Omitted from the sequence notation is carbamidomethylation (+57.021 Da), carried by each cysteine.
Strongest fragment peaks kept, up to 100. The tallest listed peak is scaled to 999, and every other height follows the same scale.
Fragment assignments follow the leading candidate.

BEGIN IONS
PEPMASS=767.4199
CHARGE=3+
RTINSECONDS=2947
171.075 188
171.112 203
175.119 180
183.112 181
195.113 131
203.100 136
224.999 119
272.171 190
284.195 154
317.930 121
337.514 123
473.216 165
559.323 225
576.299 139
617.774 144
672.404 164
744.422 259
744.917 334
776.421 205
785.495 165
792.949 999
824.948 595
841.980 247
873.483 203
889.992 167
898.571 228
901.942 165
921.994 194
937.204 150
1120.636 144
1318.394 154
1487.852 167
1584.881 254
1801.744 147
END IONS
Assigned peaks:
m/z 175.119: y1
m/z 272.171: y2
m/z 559.323: y5
m/z 672.404: y6
m/z 785.495: y7
m/z 898.571: y8
m/z 776.421: y14++
m/z 824.948: y15++
m/z 873.483: y16++
m/z 171.112: b2
m/z 284.195: b3
m/z 921.994: b18++
Sequence: GILSSPPPP[Oxidation]GQSHMLLLTSVPR 0.80; else GILSSPPPPGQSHM[Oxidation]LLLTSVPR 0.20
Precursor neutral mass: 2299.238 Da

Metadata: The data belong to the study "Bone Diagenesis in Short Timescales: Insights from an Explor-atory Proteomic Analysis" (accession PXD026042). Species of origin: Rattus rattus. The sample: material: limb bone; extract: acid-insoluble guanidine hydrochloride extract. The peptides come from proteins digested with trypsin. Source instrument: Q Exactive HF.